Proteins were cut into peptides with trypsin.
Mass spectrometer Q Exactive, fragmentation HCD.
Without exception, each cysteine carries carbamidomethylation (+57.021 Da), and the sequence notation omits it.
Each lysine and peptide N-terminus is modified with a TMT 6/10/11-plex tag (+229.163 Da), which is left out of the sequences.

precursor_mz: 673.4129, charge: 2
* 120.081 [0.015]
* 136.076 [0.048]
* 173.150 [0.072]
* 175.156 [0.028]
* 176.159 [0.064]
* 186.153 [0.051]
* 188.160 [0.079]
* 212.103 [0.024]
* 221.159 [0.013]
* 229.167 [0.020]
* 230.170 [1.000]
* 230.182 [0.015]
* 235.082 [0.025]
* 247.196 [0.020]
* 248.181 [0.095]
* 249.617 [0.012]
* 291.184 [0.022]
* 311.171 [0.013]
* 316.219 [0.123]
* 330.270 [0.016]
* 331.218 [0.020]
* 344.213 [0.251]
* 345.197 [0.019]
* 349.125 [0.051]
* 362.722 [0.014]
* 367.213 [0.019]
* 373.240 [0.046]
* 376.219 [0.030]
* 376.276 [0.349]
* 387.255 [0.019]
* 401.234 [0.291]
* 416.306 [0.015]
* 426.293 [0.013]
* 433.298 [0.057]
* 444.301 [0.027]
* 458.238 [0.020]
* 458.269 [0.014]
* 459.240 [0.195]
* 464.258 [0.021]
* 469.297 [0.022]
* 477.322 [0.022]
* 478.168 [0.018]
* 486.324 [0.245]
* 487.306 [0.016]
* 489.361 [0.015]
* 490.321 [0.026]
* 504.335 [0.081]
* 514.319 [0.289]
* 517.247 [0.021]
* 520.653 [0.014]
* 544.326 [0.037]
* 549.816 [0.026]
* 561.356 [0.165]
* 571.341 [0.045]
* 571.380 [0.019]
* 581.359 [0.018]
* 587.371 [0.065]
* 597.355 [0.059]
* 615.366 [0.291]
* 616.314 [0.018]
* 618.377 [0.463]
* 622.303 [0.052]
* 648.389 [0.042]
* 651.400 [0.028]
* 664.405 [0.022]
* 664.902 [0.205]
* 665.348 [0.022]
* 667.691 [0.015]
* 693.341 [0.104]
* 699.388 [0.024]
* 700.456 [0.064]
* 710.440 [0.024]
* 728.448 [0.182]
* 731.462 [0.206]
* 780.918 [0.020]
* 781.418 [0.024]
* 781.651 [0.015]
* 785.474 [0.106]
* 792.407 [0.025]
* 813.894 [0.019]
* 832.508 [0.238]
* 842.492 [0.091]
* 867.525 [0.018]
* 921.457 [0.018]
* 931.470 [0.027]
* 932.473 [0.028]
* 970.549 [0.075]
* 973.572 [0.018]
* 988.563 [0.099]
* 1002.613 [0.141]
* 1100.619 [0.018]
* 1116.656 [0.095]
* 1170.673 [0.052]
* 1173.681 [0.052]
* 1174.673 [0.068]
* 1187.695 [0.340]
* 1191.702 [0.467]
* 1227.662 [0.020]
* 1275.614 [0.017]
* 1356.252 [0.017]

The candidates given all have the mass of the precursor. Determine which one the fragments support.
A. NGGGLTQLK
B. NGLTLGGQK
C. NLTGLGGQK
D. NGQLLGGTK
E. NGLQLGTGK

Best fit: B
Matched ions (b and y): 6 for A, 15 for B, 12 for C, 6 for D and 8 for E.

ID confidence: 0.99
Annotation:
- 230.170: intact tag
- 316.219: a1
- 344.213: b1
- 373.240: a2
- 376.276: y1
- 401.234: b2
- 486.324: a3
- 487.306: y2-17
- 504.335: y2
- 514.319: b3
- 544.326: y3-17
- 561.356: y3
- 587.371: a4
- 597.355: b4-18
- 615.366: b4
- 618.377: y4
- 664.405: precursor-18^2
- 664.902: precursor-17^2
- 700.456: a5
- 710.440: b5-18
- 728.448: b5
- 731.462: y5
- 785.474: b6
- 832.508: y6
- 842.492: b7
- 970.549: b8
- 1002.613: y8